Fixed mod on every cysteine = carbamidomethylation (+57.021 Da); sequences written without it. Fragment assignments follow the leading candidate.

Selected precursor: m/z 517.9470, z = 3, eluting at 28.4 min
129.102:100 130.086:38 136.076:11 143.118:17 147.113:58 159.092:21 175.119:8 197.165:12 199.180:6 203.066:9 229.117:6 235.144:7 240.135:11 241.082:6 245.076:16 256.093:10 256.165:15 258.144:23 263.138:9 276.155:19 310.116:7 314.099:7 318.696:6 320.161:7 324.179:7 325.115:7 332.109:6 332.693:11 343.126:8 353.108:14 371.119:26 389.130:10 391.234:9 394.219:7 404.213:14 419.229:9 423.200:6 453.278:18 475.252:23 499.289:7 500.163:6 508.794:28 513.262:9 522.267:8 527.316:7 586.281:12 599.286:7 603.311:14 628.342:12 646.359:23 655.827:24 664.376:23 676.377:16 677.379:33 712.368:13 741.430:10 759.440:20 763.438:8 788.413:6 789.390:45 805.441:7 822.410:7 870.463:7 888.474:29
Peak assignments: y1-H2O = 129.102 | y1-NH3 = 130.086 | y1 = 147.113 | imm. W = 159.092 | y2-H2O = 258.144 | y2 = 276.155 | int. GDH = 310.116 | b6-NH3²⁺ = 324.179 | b6²⁺ = 332.693 | y4 = 404.213 | int. LGDH = 423.200 | y5 = 475.252 | y9²⁺ = 513.262 | b5 = 527.316 | y6-NH3 = 586.281 | y11²⁺ = 599.286 | y6 = 603.311 | b6-H2O = 646.359 | y12²⁺ = 655.827 | b6 = 664.376 | y13²⁺ = 712.368 | b7 = 763.438 | y7 = 789.390
Sequence: KLLGDHVWQAGAEK, probability 0.99
Mods: none | Mass error: -0.9 ppm | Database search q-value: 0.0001 | Precursor neutral mass: 1550.819 Da | Order taken from the database: G4-D5, G11-A12

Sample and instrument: Recorded for this sample: organism: Metallosphaera javensis; material: whole cells; treatment: none (host monoculture). The proteins underwent trypsin digestion. The instrument in this experiment was Orbitrap Exploris 480; ions were fragmented by HCD.